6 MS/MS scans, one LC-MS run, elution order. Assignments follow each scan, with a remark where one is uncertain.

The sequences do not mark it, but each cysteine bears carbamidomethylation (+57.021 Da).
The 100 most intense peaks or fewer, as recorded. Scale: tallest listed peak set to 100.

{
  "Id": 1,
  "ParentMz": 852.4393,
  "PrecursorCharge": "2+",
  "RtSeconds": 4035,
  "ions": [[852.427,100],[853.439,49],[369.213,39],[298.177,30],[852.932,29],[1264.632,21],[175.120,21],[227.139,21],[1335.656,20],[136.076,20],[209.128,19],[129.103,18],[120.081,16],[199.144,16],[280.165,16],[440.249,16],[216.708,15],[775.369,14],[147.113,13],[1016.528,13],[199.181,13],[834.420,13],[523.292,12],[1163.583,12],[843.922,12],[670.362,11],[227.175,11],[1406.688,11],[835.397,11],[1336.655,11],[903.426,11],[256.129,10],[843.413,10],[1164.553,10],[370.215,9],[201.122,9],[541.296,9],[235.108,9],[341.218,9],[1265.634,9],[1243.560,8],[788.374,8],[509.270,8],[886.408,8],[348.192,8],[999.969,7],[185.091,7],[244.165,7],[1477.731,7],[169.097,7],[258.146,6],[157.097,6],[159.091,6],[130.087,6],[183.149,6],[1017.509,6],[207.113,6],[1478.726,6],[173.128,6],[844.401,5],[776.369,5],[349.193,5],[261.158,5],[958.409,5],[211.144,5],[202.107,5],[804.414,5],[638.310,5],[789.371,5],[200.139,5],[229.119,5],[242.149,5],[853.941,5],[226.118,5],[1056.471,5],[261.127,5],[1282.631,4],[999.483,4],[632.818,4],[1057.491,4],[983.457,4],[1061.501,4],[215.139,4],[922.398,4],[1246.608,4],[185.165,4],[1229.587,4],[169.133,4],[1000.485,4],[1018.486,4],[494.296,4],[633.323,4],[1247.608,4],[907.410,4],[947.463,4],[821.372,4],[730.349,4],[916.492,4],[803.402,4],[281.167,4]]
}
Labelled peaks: 147.113 [y1]; 509.270 [y4]; 638.310 [y5]; 775.369 [y6]; 903.426 [y7]; 1016.528 [y8]; 1163.583 [y9]; 1264.632 [y10]; 632.818 [y10++]; 1335.656 [y11]; 1406.688 [y12]; 1477.731 [y13]; 227.139 [b2]; 298.177 [b3]; 369.213 [b4]; 440.249 [b5]; 541.296 [b6]; 1282.631 [b12]; 129.103 [y1-H2O]; 130.087 [y1-NH3]; 258.146 [y2-NH3]; 886.408 [y7-NH3]; 999.483 [y8-NH3]; 1246.608 [y10-H2O]; 209.128 [b2-H2O]; 280.165 [b3-H2O]; 523.292 [b6-H2O]; 670.362 [b7-H2O]; 199.144 [a2]; 341.218 [a4]; 843.922 [parent-NH3++]; 207.113 [internal-SF-CO]; 235.108 [internal-SF]; 242.149 [internal-IQ]; 261.158 [internal-FI]; 120.081 [immonium F]; 281.167 [b3-H2O isotope]; 370.215 [b4 isotope]; 633.323 [y10++ isotope]; 776.369 [y6 isotope]; 1000.485 [y8-NH3 isotope]; 1247.608 [y10-H2O isotope]; 1265.634 [y10 isotope]; 1336.655 [y11 isotope]; 1478.726 [y13 isotope]
Likeliest peptide: (+26)-ISAAATFIQHESFQK
Assignment confidence: strong, 90%
Precursor mass error: -2.2 ppm
Intensity explained: 48%
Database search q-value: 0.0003

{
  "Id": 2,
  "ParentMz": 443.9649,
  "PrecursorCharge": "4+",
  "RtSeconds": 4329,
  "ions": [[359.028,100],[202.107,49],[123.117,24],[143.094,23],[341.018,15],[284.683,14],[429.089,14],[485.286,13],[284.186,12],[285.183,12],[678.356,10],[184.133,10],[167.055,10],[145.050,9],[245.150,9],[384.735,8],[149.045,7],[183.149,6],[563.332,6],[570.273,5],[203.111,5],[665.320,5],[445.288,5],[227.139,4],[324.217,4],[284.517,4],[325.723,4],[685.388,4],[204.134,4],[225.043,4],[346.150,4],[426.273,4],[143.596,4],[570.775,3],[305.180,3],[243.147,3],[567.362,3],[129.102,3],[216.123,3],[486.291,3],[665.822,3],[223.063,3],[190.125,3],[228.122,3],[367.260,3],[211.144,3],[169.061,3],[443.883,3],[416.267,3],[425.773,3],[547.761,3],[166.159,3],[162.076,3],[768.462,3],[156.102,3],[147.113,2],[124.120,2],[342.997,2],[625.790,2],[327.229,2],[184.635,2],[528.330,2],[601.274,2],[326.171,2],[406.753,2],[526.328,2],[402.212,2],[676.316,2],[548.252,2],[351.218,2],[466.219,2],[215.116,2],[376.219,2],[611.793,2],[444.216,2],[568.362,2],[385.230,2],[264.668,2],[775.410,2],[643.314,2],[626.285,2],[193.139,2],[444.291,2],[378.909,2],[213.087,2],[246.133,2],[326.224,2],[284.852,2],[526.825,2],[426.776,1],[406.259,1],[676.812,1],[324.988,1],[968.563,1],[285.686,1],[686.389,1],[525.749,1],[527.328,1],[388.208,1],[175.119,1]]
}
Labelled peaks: 147.113 [y1]; 204.134 [y2]; 305.180 [y3]; 376.219 [y4]; 665.320 [y12++]; 129.102 [y1-H2O]; 169.061 [b2-H2O]; 665.822 [y12++ isotope]
Likeliest peptide: EGGSIPVTLTFQEATGK with a calcium ion in place of two protons (+37.947 Da); the site is not settled
Assignment confidence: weak, 40%
Close rivals: anything else (weak, 60%)

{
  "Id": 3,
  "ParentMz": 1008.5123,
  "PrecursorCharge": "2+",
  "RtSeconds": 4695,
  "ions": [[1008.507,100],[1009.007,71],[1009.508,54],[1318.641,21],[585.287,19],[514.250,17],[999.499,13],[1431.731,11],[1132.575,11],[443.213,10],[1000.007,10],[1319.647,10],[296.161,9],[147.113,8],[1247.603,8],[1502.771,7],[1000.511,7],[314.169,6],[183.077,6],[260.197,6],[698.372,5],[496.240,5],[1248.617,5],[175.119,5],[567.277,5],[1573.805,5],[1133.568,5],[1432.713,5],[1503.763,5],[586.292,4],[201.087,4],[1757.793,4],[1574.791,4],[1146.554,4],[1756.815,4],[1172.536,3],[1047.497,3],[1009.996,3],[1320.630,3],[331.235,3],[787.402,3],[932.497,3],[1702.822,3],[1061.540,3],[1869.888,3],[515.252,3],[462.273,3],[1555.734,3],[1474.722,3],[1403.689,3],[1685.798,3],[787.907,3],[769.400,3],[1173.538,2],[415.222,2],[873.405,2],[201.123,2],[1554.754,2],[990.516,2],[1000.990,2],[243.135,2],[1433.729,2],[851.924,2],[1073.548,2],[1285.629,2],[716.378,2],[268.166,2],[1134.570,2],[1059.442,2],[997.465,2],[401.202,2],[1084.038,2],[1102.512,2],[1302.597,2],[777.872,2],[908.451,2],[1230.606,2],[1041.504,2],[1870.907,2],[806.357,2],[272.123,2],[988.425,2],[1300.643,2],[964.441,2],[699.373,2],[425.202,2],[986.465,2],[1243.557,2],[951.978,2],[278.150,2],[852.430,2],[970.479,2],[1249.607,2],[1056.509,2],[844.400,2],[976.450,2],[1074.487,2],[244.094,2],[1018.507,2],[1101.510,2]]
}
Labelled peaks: 147.113 [y1]; 260.197 [y2]; 331.235 [y3]; 462.273 [y4]; 932.497 [y8]; 1061.540 [y9]; 1132.575 [y10]; 1247.603 [y11]; 1318.641 [y12]; 1431.731 [y13]; 1502.771 [y14]; 1573.805 [y15]; 787.402 [y15++]; 1702.822 [y16]; 851.924 [y16++]; 951.978 [y18++]; 201.087 [b2]; 314.169 [b3]; 443.213 [b4]; 514.250 [b5]; 585.287 [b6]; 698.372 [b7]; 769.400 [b8]; 1554.754 [b15]; 777.872 [b15++]; 1685.798 [b16]; 1756.815 [b17]; 1869.888 [b18]; 1300.643 [y12-H2O]; 183.077 [b2-H2O]; 296.161 [b3-H2O]; 425.202 [b4-H2O]; 496.240 [b5-H2O]; 567.277 [b6-H2O]; 415.222 [a4]; 999.499 [parent-H2O++]; 1008.507 [parent++]; 201.123 [internal-SL]; 243.135 [internal-LE]; 272.123 [internal-EAA]; 401.202 [internal-SLEA]; 515.252 [b5 isotope]; 586.292 [b6 isotope]; 699.373 [b7 isotope]; 787.907 [y15++ isotope]; 852.430 [y16++ isotope]; 1000.007 [parent-H2O++ isotope]; 1000.511 [parent-H2O++ 2nd isotope]; 1009.007 [parent++ isotope]; 1009.508 [parent++ 2nd isotope]; 1319.647 [y12 isotope]; 1503.763 [y14 isotope]; 1870.907 [b18 isotope]
Likeliest peptide: (ac)-ASLEAAIADAEQRGEMAIK
Assignment confidence: moderate, 75%
Close rivals: anything else (very weak, 25%)

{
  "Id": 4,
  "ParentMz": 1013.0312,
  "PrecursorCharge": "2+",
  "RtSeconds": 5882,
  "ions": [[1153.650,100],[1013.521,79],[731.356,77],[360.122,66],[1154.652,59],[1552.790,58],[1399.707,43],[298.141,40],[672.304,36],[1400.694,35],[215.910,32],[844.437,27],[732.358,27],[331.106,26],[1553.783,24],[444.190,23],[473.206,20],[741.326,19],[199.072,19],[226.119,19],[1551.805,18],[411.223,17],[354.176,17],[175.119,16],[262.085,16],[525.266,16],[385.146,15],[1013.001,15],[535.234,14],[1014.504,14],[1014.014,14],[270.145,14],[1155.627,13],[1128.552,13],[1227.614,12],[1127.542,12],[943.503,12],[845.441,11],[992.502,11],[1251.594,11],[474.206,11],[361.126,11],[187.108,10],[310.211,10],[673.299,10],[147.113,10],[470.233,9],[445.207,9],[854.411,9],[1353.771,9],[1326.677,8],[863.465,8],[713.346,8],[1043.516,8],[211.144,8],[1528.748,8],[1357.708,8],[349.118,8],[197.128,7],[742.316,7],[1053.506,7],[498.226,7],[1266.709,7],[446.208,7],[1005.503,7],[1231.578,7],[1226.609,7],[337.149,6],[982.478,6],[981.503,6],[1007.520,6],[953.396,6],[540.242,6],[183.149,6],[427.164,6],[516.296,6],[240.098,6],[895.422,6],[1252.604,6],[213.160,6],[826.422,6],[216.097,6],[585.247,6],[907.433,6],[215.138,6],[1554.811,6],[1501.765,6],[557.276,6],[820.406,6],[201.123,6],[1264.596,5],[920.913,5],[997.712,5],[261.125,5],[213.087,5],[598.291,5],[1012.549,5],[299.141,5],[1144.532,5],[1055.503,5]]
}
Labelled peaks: 147.113 [y1]; 535.234 [y5]; 731.356 [y7]; 844.437 [y8]; 943.503 [y9]; 1153.650 [y11]; 1266.709 [y12]; 1353.771 [y13]; 199.072 [b2]; 298.141 [b3]; 411.223 [b4]; 525.266 [b5]; 672.304 [b6]; 713.346 [y7-H2O]; 826.422 [y8-H2O]; 741.326 [b7-H2O]; 742.316 [b7-NH3]; 854.411 [b8-H2O]; 270.145 [a3]; 310.211 [internal-PIV]; 331.106 [internal-NM(ox)S-H2O]; 349.118 [internal-NM(ox)S]; 585.247 [internal-PVSADD]; 732.358 [y7 isotope]; 845.441 [y8 isotope]; 1154.652 [y11 isotope]
Likeliest peptide: (+26)-DGVINM(ox)SIPIVLPVSADDK
Assignment confidence: strong, 90%
Precursor mass error: -1.1 ppm
Intensity explained: 39%
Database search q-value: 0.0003

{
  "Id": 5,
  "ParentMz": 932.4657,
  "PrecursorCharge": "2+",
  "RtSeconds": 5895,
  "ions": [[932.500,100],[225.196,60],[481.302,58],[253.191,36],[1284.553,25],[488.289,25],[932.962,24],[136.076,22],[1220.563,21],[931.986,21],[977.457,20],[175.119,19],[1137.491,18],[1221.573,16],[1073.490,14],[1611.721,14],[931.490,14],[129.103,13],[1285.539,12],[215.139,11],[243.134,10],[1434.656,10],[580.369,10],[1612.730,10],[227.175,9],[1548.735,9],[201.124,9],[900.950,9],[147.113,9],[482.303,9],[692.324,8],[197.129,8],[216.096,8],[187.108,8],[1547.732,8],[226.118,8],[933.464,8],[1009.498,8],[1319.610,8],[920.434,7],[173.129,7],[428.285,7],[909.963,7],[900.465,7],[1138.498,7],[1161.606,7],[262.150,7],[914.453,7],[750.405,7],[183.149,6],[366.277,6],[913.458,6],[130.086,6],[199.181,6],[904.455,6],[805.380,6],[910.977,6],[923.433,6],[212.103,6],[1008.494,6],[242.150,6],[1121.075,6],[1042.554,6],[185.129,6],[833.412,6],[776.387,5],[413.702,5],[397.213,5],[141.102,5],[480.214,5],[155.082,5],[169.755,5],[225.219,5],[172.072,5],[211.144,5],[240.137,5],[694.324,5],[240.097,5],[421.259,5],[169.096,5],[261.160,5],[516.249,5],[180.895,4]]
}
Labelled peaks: 175.119 [y1]; 421.259 [y3]; 833.412 [y6]; 920.434 [y7]; 977.457 [y8]; 1137.491 [y9]; 1284.553 [y10]; 692.324 [y11++]; 1611.721 [y13]; 253.191 [b2]; 366.277 [b3]; 481.302 [b4]; 580.369 [b5]; 1073.490 [y9-CH4SO]; 1220.563 [y10-CH4SO]; 1434.656 [y12-CH4SO]; 225.196 [a2]; 900.465 [parent-CH4SO++]; 482.303 [b4 isotope]; 1138.498 [y9 isotope]; 1221.573 [y10-CH4SO isotope]; 1612.730 [y13 isotope]
Likeliest peptide: (+26)-LILDVFCGSQM(ox)HFVR
Assignment confidence: moderate, 75%
Close rivals: (+26)-LILDVFCGSQMH(ox)FVR (very weak, 10%); anything else (very weak, 15%)

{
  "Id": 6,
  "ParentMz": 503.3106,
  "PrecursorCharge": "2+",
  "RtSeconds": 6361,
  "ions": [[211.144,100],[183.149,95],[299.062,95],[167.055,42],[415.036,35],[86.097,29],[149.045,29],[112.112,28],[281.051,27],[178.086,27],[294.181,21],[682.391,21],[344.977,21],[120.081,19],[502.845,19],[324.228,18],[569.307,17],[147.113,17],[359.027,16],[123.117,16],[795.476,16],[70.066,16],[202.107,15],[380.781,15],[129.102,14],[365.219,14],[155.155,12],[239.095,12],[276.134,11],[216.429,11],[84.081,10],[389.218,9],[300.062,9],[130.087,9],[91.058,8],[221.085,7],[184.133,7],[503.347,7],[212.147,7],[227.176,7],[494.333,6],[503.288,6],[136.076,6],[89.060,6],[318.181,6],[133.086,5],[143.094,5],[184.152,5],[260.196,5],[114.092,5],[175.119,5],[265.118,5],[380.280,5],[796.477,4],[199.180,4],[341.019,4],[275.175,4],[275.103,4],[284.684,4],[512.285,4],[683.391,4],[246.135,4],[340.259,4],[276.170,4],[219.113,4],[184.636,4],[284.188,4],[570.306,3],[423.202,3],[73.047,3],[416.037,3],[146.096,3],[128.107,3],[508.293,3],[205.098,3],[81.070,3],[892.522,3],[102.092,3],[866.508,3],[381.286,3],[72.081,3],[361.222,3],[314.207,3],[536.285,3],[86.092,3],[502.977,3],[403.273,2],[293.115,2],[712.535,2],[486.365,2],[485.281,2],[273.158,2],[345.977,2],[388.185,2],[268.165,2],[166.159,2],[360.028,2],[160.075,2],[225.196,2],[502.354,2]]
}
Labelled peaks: 147.113 [y1]; 294.181 [y2]; 365.219 [y3]; 512.285 [y4]; 569.307 [y5]; 682.391 [y6]; 795.476 [y7]; 866.508 [y8]; 211.144 [b2]; 324.228 [b3]; 494.333 [b5]; 129.102 [y1-H2O]; 130.087 [y1-NH3]; 276.170 [y2-H2O]; 112.112 [a1]; 183.149 [a2]; 276.134 [internal-GFA]; 318.181 [internal-LGF]; 389.218 [internal-LGFA]; 423.202 [internal-GFAF]; 84.081 [immonium K-NH3]; 86.097 [immonium L/I]; 120.081 [immonium F]; 184.152 [a2 isotope]; 212.147 [b2 isotope]; 570.306 [y5 isotope]; 683.391 [y6 isotope]; 796.477 [y7 isotope]
Likeliest peptide: (+26)-IAILGFAFK
Assignment confidence: strong, 90%
Precursor mass error: +0.8 ppm
Intensity explained: 45%
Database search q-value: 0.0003

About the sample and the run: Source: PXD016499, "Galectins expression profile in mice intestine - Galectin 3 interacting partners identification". The sample derives from Mus musculus. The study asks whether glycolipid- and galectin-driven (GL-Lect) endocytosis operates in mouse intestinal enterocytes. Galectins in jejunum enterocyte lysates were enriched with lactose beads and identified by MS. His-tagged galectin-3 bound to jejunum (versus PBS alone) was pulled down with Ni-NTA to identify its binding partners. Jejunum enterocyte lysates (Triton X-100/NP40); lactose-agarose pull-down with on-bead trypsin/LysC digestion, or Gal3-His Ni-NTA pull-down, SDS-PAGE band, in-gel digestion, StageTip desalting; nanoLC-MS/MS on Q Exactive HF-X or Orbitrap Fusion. The sample: strain: C57BL/6; material: jejunum enterocytes. Protein digestion was performed with trypsin. Ion dissociation was performed by HCD.